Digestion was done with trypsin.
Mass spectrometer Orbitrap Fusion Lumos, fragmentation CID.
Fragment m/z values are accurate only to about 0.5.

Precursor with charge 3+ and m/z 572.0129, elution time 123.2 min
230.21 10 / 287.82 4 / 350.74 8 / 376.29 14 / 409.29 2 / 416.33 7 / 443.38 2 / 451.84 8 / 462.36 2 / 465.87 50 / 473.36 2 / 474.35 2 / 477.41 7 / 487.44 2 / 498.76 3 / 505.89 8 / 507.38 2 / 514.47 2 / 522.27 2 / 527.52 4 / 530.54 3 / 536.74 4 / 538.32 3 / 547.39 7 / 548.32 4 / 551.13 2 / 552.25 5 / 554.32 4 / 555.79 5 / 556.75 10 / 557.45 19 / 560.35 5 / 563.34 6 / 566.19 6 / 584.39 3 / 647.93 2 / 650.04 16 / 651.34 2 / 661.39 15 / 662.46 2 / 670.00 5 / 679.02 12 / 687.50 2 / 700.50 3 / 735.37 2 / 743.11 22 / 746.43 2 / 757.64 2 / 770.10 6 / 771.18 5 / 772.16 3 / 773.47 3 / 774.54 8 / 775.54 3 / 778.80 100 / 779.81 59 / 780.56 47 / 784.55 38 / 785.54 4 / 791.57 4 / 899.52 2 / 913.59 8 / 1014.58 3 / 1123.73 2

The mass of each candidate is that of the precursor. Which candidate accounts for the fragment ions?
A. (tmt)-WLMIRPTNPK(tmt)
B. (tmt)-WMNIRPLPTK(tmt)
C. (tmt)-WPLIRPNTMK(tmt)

Candidate B, (tmt)-WMNIRPLPTK(tmt).

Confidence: 99%
Labelled peaks:
376.29,y1
477.41,y2
287.82,y3++
687.50,y4
784.55,y5
527.52,y7++
584.39,y8++
650.04,y9++
416.33,b1
547.39,b2
661.39,b3
774.54,b4
465.87,b5++
514.47,b6++
670.00,b9++
557.45,y3-NH3
913.59,b5-NH3
662.46,b3 13C
775.54,b4 13C
785.54,y5 13C